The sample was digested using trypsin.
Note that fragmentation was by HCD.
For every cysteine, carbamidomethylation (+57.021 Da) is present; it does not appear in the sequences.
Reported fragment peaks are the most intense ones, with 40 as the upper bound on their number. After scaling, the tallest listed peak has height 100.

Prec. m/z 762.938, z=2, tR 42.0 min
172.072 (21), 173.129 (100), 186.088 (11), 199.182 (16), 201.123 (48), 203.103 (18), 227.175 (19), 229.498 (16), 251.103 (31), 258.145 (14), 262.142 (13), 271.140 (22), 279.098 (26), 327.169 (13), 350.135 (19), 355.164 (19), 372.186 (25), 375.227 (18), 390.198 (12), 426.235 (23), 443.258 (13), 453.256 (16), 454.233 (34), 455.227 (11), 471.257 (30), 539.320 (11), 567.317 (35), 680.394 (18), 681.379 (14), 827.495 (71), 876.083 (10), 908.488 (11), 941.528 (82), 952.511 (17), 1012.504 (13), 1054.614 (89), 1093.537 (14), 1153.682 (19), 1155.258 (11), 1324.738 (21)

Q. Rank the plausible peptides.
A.
1. SLGNVINPLEIIDK (99%)

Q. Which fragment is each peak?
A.
int(GN)	172.072
a2	173.129
int(II-CO)	199.182
b2	201.123
int(II)	227.175
b3	258.145
y2	262.142
int(GNV)	271.140
b4-NH3	355.164
b4	372.186
y3	375.227
a5	443.258
b5-NH3	454.233
b5	471.257
b6-NH3	567.317
int(PLEIID)	681.379
y7	827.495
y8	941.528
y9	1054.614
y10	1153.682
y12	1324.738

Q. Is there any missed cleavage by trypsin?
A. Missed cleavages: none.

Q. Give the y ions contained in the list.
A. y2, y3, y7, y8, y9, y10 and y12.